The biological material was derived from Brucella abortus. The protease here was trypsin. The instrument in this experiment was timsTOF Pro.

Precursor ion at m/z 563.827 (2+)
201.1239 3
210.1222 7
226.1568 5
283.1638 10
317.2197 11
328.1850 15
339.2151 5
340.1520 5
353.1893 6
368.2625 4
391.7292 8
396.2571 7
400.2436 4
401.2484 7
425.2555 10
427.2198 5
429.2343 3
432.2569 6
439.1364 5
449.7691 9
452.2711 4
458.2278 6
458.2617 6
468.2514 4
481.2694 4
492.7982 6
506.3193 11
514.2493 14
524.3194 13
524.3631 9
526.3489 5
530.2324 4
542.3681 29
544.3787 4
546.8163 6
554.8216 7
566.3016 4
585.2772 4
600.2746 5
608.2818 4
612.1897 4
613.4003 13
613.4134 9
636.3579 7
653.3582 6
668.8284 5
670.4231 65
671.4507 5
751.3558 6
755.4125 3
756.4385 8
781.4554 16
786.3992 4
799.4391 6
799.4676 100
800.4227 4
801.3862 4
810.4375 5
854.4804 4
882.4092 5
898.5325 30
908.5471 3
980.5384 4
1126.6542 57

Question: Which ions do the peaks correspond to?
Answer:
* 201.1239 = a2
* 317.2197 = y3
* 328.1850 = b3
* 391.7292 = y8-NH3^2
* 396.2571 = int PKAV
* 400.2436 = y8^2
* 449.7691 = y9^2
* 506.3193 = y10^2
* 514.2493 = b5
* 542.3681 = y5
* 554.8216 = p-H2O^2
* 585.2772 = b6
* 613.4003 = y6
* 670.4231 = y7
* 781.4554 = y8-H2O
* 799.4676 = y8
* 810.4375 = b8
* 898.5325 = y9
* 980.5384 = b10

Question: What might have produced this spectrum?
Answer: DLVEGAPKAVK
Estimated confidence: 0.99
Other possibilities: none close